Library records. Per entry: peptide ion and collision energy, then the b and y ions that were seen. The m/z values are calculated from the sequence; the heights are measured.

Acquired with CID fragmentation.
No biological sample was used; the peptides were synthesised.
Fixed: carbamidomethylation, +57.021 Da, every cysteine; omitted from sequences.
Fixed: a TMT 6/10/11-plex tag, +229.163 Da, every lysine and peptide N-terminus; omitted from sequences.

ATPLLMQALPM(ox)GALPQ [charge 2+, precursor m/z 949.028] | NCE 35
    {357.213, 5} (y3)
    {402.255, 2} (b2)
    {612.392, 2} (b4)
    {725.476, 4} (b5)
    {729.360, 76} (y7)
    {842.444, 9} (y8)
    {856.516, 6} (b6)
    {913.481, 2} (y9)
    {984.575, 4} (b7)
    {1041.540, 4} (y10)
    {1055.612, 11} (b8)
    {1168.696, 100} (b9)
    {1172.580, 3} (y11)
    {1412.784, 1} (b11)
    {1495.801, 1} (y14)
    {1540.843, 8} (b13)
    {1653.927, 49} (b14)

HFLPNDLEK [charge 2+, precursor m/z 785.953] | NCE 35
    {367.229, 23} (b1)
    {376.276, 18} (y1)
    {472.766, 1} (y6^2)
    {505.318, 5} (y2)
    {514.298, 43} (b2)
    {598.319, 1} (b8^2)
    {618.402, 55} (y3)
    {627.382, 70} (b3)
    {724.434, 2} (b4)
    {733.429, 5} (y4)
    {838.477, 3} (b5)
    {847.472, 3} (y5)
    {944.525, 100} (y6)
    {953.504, 43} (b6)
    {1057.609, 31} (y7)
    {1066.588, 3} (b7)
    {1195.631, 15} (b8)
    {1204.677, 30} (y8)

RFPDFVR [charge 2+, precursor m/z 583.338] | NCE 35
    {175.119, 9} (y1)
    {274.187, 2} (y2)
    {317.171, 1} (y5^2)
    {373.213, 13} (b4^2)
    {386.271, 14} (b1)
    {421.256, 98} (y3)
    {446.748, 3} (b5^2)
    {496.282, 8} (b6^2)
    {533.340, 9} (b2)
    {536.283, 3} (y4)
    {633.336, 6} (y5)
    {745.419, 100} (b4)
    {780.404, 17} (y6)
    {892.488, 4} (b5)
    {991.556, 19} (b6)